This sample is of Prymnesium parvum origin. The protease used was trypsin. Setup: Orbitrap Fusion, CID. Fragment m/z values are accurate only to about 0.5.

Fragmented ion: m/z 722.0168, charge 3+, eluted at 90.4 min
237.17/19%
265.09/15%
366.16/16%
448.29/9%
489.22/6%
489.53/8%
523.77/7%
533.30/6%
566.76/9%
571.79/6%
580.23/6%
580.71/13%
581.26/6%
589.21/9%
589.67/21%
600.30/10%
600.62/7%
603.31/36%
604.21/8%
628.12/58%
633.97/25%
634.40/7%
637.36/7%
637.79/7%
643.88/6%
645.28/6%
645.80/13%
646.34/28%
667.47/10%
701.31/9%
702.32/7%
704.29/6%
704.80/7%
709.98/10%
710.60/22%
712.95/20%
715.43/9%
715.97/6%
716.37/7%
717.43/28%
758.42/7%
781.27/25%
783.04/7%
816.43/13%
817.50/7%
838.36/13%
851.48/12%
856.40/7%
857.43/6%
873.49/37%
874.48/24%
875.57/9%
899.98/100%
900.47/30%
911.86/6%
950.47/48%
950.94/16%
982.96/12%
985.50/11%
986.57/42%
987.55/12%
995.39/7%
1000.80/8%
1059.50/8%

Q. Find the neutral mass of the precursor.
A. The expression (m/z − 1.00728) × 3 evaluates to 2163.029 Da.

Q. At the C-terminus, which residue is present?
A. Residue: arginine (R).

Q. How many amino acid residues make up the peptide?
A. Residue count: 19.

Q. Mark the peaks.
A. 448.29 y3, 717.43 y6, 986.57 y9, 571.79 y10²⁺, 645.80 y11²⁺, 758.42 y13²⁺, 851.48 y15²⁺, 899.98 y16²⁺, 950.47 y17²⁺, 265.09 b2, 366.16 b3, 603.31 y5-NH3, 715.43 b13-H2O²⁺, 237.17 a2, 604.21 y5-NH3 isotope, 987.55 y9 isotope

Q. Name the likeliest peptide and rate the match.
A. TYTPGELIFRPGDPGDC[+57.0215]LR [high, 99%]

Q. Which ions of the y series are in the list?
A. y3, y6, y9, y10, y11, y13, y15, y16 and y17.

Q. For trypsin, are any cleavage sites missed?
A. It has none.